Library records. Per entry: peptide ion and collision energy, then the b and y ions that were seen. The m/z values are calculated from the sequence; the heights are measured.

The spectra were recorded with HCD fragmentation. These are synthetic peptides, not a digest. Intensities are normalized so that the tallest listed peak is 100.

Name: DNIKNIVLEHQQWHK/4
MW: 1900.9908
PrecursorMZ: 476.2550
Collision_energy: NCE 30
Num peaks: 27
147.113 26 y1
230.077 11 b2
284.172 4 y2
343.161 5 b3
363.688 1 y5 2+
369.189 3 y8 3+
399.229 1 b7 2+
402.212 2 y9 3+
432.217 23 y6 2+
471.256 10 b4
496.738 14 y7 2+
520.620 6 y12 3+
553.281 100 y8 2+
558.314 5 y13 3+
585.299 24 b5
596.329 2 y14 3+
598.310 4 y4
602.815 28 y9 2+
659.357 3 y10 2+
698.383 27 b6
716.378 6 y11 2+
716.881 4 b12 2+
726.368 5 y5
780.426 2 y12 2+
797.452 1 b7
863.427 4 y6
992.470 2 y7

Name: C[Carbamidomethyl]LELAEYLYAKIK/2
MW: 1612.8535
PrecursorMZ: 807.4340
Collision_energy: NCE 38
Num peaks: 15
147.113 19 y1
260.197 15 y2
274.122 76 b2
388.292 23 y3
403.165 100 b3
459.329 25 y4
516.249 5 b4
622.392 22 y5
716.328 2 b6
735.476 11 y6
898.540 12 y7
1027.582 13 y8
1098.619 22 y9
1211.703 10 y10
1340.746 9 y11

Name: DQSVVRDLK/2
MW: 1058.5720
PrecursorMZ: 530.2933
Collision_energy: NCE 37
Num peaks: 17
147.113 35 y1
244.093 40 b2
260.197 48 y2
331.125 10 b3
365.235 1 y6 2+
375.224 3 y3
408.751 3 y7 2+
430.193 2 b4
472.780 4 y8 2+
529.262 1 b5
531.325 13 y4
630.393 32 y5
685.363 16 b6
729.462 26 y6
800.390 52 b7
816.494 100 y7
913.474 5 b8

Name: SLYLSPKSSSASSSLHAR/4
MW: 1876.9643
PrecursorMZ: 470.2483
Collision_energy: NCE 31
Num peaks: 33
175.119 38 y1
192.111 24 y3 2+
201.123 93 b2
246.156 35 y2
248.653 13 y4 2+
292.169 16 y5 2+
335.685 31 y6 2+
364.187 35 b3
379.201 46 y7 2+
383.215 97 y3
406.546 8 y12 3+
414.720 10 y8 2+
438.897 47 y13 3+
458.236 14 y9 2+
467.908 62 y14 3+
496.299 47 y4
501.752 5 y10 2+
505.602 22 y15 3+
545.268 30 y11 2+
559.957 29 y16 3+
583.331 79 y5
609.315 54 y12 2+
648.328 11 b13 2+
657.842 89 y13 2+
670.363 76 y6
701.358 100 y14 2+
757.395 76 y7
757.900 19 y15 2+
828.432 22 y8
915.464 20 y9
1002.496 17 y10
1089.528 44 y11
1217.623 4 y12

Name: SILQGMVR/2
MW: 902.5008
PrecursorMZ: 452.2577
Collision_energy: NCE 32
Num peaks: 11
175.119 11 y1
201.123 32 b2
274.187 4 y2
295.658 1 y5 2+
314.207 4 b3
352.200 3 y6 2+
405.228 3 y3
462.249 59 y4
590.308 60 y5
703.392 100 y6
816.476 1 y7

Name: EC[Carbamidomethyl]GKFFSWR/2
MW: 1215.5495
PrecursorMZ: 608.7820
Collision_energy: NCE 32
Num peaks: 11
175.119 36 y1
290.081 12 b2
361.198 10 y2
448.230 38 y3
464.245 9 y7 2+
544.261 35 y8 2+
595.299 58 y4
622.265 7 b5
742.367 100 y5
870.462 10 y6
927.484 53 y7

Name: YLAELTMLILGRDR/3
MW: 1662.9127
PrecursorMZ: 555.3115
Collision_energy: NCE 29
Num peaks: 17
175.119 2 y1
277.155 10 b2
290.146 1 y2
308.680 1 y5 2+
348.192 2 b3
365.222 1 y6 2+
421.764 1 y7 2+
477.234 1 b4
487.284 1 y8 2+
503.268 1 y4
537.808 5 y9 2+
594.350 9 y10 2+
616.353 1 y5
658.871 13 y11 2+
694.390 100 y12 2+
729.437 1 y6
750.932 13 y13 2+

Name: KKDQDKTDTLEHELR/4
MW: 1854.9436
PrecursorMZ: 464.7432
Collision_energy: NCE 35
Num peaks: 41
129.102 100 b2 2+
175.119 31 y1
257.197 4 b2
277.656 77 y4 2+
288.203 62 y2
308.158 2 b5 2+
338.173 1 y8 3+
342.177 10 y5 2+
354.180 3 b9 3+
371.856 1 y9 3+
372.224 5 b3
398.719 11 y6 2+
414.554 3 y10 3+
417.246 57 y3
422.730 2 b7 2+
449.243 22 y7 2+
452.897 1 y11 3+
480.243 3 b8 2+
480.576 1 b12 3+
495.583 1 y12 3+
506.757 15 y8 2+
530.767 7 b9 2+
533.925 7 y13 3+
554.305 56 y4
557.280 20 y9 2+
576.623 16 y14 3+
587.309 4 b10 2+
615.310 9 b5
621.328 5 y10 2+
651.830 2 b11 2+
678.841 3 y11 2+
683.347 33 y5
742.871 1 y12 2+
743.405 2 b6
796.431 9 y6
800.384 4 y13 2+
897.479 6 y7
959.479 1 b8
1012.506 5 y8
1113.553 4 y9
1356.675 1 y11

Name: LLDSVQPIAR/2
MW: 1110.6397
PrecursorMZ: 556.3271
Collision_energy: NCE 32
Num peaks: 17
175.119 4 y1
227.175 20 b2
246.156 3 y2
292.679 1 y5 2+
342.202 8 b3
359.240 1 y3
429.234 4 b4
456.293 38 y4
499.785 1 y9 2+
528.303 1 b5
584.352 31 y5
656.361 1 b6
683.420 13 y6
753.414 1 b7
770.452 30 y7
885.479 100 y8
998.563 11 y9

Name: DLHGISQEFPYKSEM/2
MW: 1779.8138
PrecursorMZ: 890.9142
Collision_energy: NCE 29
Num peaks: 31
150.058 6 y1
229.118 1 b2
279.101 1 y2
366.133 5 y3
366.177 75 b3
423.199 69 b4
440.712 3 b8 2+
494.228 49 y4
514.246 6 b9 2+
536.283 63 b5
562.772 6 b10 2+
623.315 20 b6
644.304 3 b11 2+
657.291 10 y5
708.351 4 b12 2+
751.373 13 b7
751.867 28 b13 2+
754.344 100 y6
776.859 69 y13 2+
816.389 42 b14 2+
833.401 14 y14 2+
880.416 61 b8
901.412 28 y7
1027.484 95 b9
1030.455 6 y8
1124.537 5 b10
1158.514 4 y9
1245.546 24 y10
1287.600 28 b11
1358.630 6 y11
1415.651 25 y12

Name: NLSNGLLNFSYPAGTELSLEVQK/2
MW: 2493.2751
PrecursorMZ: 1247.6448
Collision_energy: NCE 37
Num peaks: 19
147.113 11 y1
228.134 79 b2
275.171 30 y2
315.166 12 b3
374.240 37 y3
486.231 35 b5
503.282 42 y4
599.315 21 b6
616.366 30 y5
703.398 57 y6
816.483 20 y7
945.525 9 y8
973.510 7 b9
1046.573 8 y9
1103.594 22 y10
1174.631 10 y11
1271.684 100 y12
1434.747 8 y13
1521.780 13 y14

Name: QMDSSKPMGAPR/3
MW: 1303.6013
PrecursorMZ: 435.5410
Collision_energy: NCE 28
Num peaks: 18
175.119 6 y1
260.106 3 b2
266.139 1 y5 2+
272.172 8 y2
314.665 61 y6 2+
343.209 2 y3
378.713 15 y7 2+
400.230 42 y4
422.229 10 y8 2+
465.745 31 y9 2+
523.258 72 y10 2+
531.271 30 y5
549.197 1 b5
588.779 12 y11 2+
628.324 100 y6
756.419 2 y7
774.345 1 b7
843.451 2 y8

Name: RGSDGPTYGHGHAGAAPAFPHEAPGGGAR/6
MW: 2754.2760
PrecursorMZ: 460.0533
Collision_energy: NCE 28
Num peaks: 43
152.092 18 y3 2+
175.119 17 y1
180.603 21 y4 2+
246.156 27 y2
257.640 17 y6 2+
285.635 2 b6 2+
303.178 45 y3
336.159 6 b7 2+
360.199 72 y4
408.183 7 b12 3+
416.189 24 b4
417.220 100 y5
421.879 6 y13 3+
426.210 18 y9 2+
431.862 8 b13 3+
446.201 3 b9 2+
450.869 34 b14 3+
473.210 39 b5
474.548 65 b15 3+
474.736 28 y10 2+
498.227 69 b16 3+
514.273 16 y6
530.578 3 b17 3+
554.257 17 b18 3+
583.789 3 y12 2+
585.310 9 y7
603.280 8 b19 3+
611.771 13 b12 2+
632.315 10 y13 2+
641.310 5 y21 3+
647.290 7 b13 2+
671.311 10 b7
675.800 15 b14 2+
681.317 3 b21 3+
711.319 33 b15 2+
714.353 12 y8
724.332 3 b22 3+
746.837 72 b16 2+
748.011 10 b23 3+
830.882 6 b18 2+
851.412 3 y9
891.396 2 b9
904.417 9 b19 2+